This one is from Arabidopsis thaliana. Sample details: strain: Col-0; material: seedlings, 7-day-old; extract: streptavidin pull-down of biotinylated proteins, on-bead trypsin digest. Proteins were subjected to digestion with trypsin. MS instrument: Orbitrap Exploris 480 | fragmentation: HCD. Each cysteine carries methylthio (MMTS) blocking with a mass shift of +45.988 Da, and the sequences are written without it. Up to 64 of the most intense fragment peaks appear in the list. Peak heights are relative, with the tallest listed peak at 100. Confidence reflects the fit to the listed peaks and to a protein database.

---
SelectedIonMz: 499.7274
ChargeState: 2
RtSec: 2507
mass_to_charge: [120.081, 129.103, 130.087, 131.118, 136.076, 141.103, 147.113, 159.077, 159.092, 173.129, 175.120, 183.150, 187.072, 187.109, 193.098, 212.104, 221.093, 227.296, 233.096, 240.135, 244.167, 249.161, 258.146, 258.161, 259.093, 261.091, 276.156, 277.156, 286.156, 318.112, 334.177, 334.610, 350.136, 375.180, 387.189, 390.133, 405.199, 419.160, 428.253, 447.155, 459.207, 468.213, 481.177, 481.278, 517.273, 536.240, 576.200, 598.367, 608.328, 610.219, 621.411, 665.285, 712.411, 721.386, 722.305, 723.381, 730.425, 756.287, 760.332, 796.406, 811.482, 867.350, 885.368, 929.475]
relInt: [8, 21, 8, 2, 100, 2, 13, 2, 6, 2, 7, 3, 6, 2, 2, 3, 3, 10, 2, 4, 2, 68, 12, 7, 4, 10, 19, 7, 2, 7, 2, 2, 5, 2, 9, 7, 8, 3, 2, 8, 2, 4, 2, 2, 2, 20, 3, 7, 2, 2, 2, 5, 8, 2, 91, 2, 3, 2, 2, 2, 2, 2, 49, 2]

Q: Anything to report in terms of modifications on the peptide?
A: No modification to report.

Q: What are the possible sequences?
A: LYGEMEEK [secure]

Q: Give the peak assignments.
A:
| m/z | ion |
|---|---|
| 147.113 | y1 +K |
| 276.156 | y2 +E |
| 405.199 | y3 +E |
| 536.240 | y4 +M |
| 665.285 | y5 +E |
| 722.305 | y6 +G |
| 885.368 | y7 +Y |
| 277.156 | b2 +LY |
| 334.177 | b3 +G |
| 129.103 | y1-H2O |
| 130.087 | y1-NH3 |
| 258.146 | y2-H2O |
| 387.189 | y3-H2O |
| 867.350 | y7-H2O |
| 249.161 | a2 |
| 159.077 | internal GE-CO |
| 187.072 | internal GE |
| 193.098 | internal YG-CO |
| 221.093 | internal YG |
| 233.096 | internal EM-CO |
| 259.093 | internal EE |
| 261.091 | internal EM |
| 318.112 | internal GEM |
| 350.136 | internal YGE |
| 390.133 | internal EME |
| 447.155 | internal GEME |
| 481.177 | internal YGEM |
| 136.076 | immonium Y |

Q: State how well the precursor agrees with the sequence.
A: Referenced to the computed m/z of 499.7286, the error is -2.4 ppm.

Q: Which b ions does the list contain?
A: b2 and b3.

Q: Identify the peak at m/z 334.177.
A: The identity of the m/z 334.177 peak is b3: the first 3 residues (LYG), charge 1+.